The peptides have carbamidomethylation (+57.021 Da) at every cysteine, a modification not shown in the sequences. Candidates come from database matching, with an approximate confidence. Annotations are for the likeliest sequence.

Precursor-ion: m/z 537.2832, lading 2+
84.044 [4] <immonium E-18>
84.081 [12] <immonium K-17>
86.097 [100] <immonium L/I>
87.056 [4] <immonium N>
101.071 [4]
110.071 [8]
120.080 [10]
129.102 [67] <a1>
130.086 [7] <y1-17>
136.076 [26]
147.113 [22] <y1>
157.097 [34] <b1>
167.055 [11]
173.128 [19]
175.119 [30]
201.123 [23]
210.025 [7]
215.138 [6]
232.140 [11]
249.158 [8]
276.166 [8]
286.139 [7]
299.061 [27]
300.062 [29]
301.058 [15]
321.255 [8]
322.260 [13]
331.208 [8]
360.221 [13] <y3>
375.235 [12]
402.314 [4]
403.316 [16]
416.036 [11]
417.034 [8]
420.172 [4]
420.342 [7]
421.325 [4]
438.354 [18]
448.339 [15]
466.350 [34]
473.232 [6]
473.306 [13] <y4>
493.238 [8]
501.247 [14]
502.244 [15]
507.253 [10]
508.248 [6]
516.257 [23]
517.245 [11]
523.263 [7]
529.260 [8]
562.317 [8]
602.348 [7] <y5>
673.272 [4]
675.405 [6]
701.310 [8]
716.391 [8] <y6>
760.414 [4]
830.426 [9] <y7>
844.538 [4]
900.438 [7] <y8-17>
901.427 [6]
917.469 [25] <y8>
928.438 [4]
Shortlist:
1. (carb)-LSNNEINVK (90%)
Modified residues: carbamylation on the N-terminus; Monoisotopic mass: 1072.5513 Da; Precursor error: +0.5 ppm; Share of listed intensity explained: 37%; From protein: Phycobiliprotein ApcE (apcE, Q55544); Protein positions: 767-775

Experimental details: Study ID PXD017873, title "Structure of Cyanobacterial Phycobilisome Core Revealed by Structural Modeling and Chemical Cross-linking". Organism of origin: Synechocystis sp. PCC 6803 substr. GT-S. Experimental condition: treatment: BS3 chemical cross-linking. Digestion of the proteins employed trypsin. The instrument used was Q Exactive HF.